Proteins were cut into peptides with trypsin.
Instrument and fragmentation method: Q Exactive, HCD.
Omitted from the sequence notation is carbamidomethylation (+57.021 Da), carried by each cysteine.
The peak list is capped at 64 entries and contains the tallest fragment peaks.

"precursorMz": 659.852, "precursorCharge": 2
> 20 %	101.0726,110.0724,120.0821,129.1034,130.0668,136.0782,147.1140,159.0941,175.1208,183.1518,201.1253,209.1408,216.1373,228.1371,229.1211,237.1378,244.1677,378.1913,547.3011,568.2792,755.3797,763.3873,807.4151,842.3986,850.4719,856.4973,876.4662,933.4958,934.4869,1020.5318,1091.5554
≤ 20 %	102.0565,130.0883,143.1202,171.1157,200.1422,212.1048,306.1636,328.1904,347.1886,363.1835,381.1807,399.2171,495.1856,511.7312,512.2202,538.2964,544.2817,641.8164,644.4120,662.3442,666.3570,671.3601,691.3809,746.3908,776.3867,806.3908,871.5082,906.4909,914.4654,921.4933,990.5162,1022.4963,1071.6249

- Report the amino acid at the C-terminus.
  R = arginine.

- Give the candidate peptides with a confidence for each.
  #1 GGIASGLTDQLMR [99%]

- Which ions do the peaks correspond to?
  175.1208 [y_1]; 306.1636 [y_2]; 547.3011 [y_4]; 662.3442 [y_5]; 763.3873 [y_6]; 876.4662 [y_7]; 933.4958 [y_8]; 1020.5318 [y_9]; 1091.5554 [y_10]; 228.1371 [b_3]; 538.2964 [b_7-18]; 200.1422 [a_3]; 101.0726 [Q immonium]

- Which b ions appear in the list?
  b3.